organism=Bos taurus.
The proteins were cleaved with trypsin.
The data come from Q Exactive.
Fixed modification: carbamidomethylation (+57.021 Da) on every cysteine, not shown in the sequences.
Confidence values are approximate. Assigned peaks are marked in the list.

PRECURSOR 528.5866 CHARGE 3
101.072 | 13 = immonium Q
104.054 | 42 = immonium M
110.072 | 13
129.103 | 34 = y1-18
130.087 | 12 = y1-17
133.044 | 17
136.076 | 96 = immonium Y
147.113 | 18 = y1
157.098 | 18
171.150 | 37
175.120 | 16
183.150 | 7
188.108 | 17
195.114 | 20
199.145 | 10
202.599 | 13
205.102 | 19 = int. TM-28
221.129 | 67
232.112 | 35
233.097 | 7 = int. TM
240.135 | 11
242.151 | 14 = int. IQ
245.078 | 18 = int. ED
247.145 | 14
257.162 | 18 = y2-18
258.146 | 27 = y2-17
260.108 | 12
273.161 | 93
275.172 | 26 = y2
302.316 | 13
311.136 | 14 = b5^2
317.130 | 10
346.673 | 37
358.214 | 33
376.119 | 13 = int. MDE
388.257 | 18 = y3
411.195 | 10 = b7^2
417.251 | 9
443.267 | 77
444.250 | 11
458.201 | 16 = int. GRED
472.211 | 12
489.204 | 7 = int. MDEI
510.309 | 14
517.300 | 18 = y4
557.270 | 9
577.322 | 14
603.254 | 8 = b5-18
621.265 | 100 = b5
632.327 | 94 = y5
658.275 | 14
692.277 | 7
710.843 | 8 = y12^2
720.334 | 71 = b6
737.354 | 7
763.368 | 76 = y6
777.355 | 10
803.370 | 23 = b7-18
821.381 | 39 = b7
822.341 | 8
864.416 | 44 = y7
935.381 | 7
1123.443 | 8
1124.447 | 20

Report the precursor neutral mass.
Applying (m/z − 1.00728) × 3 yields 1582.738 Da.

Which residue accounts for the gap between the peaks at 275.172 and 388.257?
The two peaks differ by 113.085; this matches leucine or isoleucine (L/I), residue mass 113.084.

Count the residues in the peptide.
Number of residues: 13.

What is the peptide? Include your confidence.
YGREDVTMDEIQK
Probability: 0.99
Alternative assignments: none in contention